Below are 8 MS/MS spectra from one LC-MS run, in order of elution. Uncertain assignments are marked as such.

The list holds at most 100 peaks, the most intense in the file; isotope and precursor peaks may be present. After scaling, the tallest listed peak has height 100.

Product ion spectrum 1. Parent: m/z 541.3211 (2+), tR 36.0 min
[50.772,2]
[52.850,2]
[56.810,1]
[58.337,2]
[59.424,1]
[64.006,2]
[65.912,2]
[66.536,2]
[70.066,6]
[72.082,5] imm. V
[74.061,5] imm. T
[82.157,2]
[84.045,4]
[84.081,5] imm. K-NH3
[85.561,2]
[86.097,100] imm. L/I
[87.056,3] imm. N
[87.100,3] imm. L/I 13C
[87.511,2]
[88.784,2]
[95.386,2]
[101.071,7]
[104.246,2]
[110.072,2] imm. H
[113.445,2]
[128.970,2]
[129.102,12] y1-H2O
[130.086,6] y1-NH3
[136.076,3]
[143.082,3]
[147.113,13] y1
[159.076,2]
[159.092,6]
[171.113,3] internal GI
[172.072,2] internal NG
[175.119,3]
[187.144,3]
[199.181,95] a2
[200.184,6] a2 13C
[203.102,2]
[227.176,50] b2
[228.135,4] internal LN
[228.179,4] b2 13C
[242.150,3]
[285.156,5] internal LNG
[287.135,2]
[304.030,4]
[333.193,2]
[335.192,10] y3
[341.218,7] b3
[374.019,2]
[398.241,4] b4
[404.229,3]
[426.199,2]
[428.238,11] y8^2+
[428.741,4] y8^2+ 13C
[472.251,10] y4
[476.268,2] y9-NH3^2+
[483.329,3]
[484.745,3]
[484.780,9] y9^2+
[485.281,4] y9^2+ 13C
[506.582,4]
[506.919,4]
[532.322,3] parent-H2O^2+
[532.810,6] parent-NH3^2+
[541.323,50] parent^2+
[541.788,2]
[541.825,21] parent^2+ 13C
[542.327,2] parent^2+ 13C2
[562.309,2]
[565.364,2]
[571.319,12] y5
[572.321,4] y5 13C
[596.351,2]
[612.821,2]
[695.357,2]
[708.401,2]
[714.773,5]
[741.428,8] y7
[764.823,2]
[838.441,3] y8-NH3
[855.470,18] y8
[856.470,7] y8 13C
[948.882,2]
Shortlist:
#1 ILNGIVHSTK (99%)
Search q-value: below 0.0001; Observed mass: 1080.628 Da; Residues the ladder does not order: S8-T9

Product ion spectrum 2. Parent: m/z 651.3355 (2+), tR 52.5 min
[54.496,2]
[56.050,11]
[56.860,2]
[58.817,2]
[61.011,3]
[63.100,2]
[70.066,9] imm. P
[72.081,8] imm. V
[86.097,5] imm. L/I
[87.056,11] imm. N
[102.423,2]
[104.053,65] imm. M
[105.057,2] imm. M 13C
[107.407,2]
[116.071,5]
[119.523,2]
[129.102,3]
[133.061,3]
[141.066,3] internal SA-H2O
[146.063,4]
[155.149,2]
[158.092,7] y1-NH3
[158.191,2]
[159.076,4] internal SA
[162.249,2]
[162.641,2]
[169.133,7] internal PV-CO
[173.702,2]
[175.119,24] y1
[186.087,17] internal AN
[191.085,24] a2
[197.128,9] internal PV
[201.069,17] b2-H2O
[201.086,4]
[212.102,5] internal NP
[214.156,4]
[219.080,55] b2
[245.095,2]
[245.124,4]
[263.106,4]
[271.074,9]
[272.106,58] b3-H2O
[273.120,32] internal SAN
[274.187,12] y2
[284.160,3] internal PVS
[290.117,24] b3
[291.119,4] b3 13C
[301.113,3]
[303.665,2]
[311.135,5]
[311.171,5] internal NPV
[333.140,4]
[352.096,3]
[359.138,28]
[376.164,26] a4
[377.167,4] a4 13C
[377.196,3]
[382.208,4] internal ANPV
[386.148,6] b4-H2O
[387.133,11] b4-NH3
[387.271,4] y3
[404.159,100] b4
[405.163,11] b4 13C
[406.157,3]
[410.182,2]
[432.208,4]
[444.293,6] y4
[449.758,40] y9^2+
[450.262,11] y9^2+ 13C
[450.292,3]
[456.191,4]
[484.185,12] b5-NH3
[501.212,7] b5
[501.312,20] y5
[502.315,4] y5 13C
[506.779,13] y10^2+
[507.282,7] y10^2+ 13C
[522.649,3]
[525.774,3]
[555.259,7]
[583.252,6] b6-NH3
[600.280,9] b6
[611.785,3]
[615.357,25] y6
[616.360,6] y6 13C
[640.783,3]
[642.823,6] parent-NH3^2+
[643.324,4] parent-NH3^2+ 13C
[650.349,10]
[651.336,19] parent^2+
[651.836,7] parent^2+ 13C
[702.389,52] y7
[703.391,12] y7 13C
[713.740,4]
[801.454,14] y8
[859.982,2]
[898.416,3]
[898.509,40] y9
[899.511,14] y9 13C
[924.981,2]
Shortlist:
#1 MSANPVSNGGLVR (99%)
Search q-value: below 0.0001; Observed mass: 1300.656 Da; Residues the ladder does not order: M1-S2

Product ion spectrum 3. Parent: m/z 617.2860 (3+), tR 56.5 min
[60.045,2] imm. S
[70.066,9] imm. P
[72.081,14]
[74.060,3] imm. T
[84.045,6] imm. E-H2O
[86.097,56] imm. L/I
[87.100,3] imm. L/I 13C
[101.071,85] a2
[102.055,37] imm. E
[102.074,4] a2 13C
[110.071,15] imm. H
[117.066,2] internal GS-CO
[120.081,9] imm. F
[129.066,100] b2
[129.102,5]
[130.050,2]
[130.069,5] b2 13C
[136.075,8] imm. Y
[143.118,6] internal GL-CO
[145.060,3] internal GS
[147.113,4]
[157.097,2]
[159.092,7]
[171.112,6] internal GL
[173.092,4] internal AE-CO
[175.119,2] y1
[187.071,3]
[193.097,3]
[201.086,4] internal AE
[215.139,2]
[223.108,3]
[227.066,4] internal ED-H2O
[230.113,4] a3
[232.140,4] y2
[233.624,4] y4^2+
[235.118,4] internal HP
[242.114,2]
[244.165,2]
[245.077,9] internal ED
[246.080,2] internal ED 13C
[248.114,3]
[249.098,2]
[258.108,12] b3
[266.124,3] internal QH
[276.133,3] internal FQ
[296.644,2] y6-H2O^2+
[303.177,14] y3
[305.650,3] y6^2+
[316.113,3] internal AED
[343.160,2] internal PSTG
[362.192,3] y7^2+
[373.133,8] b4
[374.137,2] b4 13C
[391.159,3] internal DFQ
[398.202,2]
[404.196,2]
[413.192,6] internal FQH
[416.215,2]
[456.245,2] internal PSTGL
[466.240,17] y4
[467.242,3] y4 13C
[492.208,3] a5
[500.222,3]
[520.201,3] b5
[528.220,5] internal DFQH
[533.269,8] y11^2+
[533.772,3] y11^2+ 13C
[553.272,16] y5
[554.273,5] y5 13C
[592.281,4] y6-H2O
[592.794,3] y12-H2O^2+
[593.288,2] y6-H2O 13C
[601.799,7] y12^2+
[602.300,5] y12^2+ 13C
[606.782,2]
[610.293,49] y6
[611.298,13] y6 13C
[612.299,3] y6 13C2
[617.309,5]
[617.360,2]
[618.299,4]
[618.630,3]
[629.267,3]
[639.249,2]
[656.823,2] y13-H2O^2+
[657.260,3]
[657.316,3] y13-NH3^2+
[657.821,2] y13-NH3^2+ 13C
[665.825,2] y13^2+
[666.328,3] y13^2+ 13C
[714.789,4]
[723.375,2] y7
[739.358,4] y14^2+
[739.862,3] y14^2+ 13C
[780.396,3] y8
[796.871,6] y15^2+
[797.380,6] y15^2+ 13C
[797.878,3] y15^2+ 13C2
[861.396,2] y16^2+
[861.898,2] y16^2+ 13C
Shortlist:
#1 GAEDFQHPSTGLGSYAGR (99%)
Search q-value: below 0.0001; Observed mass: 1848.836 Da; Residues the ladder does not order: G1-A2, P8-T10

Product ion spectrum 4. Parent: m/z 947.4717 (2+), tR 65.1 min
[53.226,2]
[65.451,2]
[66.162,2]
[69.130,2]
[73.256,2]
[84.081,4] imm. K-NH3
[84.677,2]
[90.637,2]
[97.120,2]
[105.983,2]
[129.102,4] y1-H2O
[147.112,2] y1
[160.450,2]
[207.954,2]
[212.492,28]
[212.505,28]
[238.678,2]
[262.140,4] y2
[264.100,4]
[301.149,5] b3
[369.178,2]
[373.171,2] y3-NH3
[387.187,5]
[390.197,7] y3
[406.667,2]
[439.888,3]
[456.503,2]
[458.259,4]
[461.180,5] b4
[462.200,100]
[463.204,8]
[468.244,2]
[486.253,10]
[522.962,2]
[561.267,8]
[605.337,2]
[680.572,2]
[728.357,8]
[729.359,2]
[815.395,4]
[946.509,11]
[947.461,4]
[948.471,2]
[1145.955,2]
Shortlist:
#1 KGDC(cam)PVVSQYTGLVQDK (90%)
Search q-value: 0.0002; Observed mass: 1892.929 Da; Residues the ladder does not order: K1-D3, P5-V14

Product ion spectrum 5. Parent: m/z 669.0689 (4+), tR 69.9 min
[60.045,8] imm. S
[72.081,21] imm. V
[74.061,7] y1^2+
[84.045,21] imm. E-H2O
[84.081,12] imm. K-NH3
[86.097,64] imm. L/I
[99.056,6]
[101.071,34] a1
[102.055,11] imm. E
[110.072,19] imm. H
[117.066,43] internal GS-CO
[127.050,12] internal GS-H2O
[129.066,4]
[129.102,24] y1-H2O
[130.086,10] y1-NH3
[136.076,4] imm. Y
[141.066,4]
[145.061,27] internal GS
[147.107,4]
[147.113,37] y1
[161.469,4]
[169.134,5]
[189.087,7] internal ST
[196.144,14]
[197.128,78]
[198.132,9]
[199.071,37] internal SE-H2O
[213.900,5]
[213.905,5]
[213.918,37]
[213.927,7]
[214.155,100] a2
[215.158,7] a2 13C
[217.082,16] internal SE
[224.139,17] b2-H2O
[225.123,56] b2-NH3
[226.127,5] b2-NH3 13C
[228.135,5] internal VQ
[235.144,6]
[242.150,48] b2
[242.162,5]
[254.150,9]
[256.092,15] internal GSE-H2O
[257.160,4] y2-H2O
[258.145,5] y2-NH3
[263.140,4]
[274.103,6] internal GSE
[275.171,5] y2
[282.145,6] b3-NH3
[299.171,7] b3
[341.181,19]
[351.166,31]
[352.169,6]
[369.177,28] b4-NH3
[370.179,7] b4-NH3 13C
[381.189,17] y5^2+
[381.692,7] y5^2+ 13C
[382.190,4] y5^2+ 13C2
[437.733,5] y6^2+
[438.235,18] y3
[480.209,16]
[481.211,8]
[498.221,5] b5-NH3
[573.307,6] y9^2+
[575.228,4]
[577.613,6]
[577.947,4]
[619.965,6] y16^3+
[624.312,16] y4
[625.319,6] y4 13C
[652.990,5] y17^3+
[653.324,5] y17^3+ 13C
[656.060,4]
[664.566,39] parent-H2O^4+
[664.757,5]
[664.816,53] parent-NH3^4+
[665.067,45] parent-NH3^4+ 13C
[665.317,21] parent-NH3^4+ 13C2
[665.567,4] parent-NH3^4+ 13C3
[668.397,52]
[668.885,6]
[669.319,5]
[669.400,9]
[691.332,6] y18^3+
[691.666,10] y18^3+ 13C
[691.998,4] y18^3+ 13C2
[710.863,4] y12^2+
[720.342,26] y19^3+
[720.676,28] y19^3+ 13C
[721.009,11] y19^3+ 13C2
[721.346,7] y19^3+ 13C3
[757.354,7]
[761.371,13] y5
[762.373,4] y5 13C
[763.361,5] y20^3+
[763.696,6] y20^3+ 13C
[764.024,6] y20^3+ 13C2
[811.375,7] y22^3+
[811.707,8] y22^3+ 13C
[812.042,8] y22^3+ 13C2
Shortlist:
#1 QLGSESDVQGHDSSTTGLIHWYQK (99%)
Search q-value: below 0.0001; Observed mass: 2672.246 Da; Residues the ladder does not order: Q1-L2, Q9-D12, S13-T15, T16-L18

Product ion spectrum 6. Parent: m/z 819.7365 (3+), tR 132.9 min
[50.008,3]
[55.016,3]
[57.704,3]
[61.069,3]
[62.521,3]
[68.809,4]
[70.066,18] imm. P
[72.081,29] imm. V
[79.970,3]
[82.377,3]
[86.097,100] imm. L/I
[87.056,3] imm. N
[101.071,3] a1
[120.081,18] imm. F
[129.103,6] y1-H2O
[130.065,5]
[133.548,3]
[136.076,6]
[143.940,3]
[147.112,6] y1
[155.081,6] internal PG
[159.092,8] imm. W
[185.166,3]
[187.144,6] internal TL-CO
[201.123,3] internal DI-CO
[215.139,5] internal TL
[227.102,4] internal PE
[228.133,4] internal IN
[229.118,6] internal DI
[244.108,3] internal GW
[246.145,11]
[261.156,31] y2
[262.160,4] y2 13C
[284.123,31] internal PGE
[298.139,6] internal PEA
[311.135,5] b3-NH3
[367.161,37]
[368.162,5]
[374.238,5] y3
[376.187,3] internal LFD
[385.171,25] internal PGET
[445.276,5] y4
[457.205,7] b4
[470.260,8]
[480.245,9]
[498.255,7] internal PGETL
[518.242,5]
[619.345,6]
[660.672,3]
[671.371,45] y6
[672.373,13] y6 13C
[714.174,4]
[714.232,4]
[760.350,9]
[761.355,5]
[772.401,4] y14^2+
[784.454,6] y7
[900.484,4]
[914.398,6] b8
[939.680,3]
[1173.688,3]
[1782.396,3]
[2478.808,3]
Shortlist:
#1 QAQEDGWVPGETLFDIPEAINK (90%)
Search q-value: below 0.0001; Observed mass: 2456.188 Da; Residues the ladder does not order: Q1-E4, D5-V8, P9-D15, P17-E18

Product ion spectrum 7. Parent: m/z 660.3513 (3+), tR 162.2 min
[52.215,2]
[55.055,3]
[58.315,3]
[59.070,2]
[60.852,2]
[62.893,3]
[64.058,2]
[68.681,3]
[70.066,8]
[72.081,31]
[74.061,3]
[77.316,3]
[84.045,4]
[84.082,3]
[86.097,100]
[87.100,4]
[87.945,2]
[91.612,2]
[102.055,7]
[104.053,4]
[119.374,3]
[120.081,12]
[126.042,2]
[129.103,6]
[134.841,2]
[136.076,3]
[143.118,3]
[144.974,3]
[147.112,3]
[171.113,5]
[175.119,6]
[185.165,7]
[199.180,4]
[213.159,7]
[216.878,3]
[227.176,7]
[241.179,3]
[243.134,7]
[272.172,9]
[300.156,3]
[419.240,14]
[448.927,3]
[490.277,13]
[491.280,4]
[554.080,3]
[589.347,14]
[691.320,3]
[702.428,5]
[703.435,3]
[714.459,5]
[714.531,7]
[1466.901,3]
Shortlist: unidentified
Observed mass: 1978.032 Da

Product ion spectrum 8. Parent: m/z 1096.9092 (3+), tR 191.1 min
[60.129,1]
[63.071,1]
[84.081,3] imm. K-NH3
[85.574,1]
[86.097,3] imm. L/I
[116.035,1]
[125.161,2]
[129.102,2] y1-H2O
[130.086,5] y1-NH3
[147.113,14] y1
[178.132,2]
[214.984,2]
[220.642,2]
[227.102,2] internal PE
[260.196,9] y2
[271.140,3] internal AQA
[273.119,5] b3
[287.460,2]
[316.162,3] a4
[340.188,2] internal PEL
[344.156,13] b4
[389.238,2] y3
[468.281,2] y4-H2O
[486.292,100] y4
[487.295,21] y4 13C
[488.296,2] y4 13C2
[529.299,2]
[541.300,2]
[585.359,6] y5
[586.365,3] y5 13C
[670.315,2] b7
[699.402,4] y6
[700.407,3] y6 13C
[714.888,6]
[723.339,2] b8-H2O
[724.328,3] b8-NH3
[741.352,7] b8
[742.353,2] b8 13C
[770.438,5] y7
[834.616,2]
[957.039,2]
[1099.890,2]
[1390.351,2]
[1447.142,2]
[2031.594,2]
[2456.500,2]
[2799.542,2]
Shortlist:
#1 SANAPQTAPSEIEQQIAQALLDLEANVPELK (90%)
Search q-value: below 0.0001; Observed mass: 3287.706 Da; Residues the ladder does not order: S1-N3, P5-T7, P9-E24

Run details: The sample is from Cryptococcus neoformans VNI. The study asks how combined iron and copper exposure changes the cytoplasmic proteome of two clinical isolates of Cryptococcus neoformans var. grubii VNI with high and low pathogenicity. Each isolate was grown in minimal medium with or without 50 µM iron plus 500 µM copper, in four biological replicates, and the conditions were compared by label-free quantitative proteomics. Sample conditions: strain: clinical isolate 2807 (VNI); material: cytoplasmic protein extract of yeast cells; medium: minimal medium. The digest was prepared with trypsin. Tandem mass spectra were obtained on Q Exactive HF.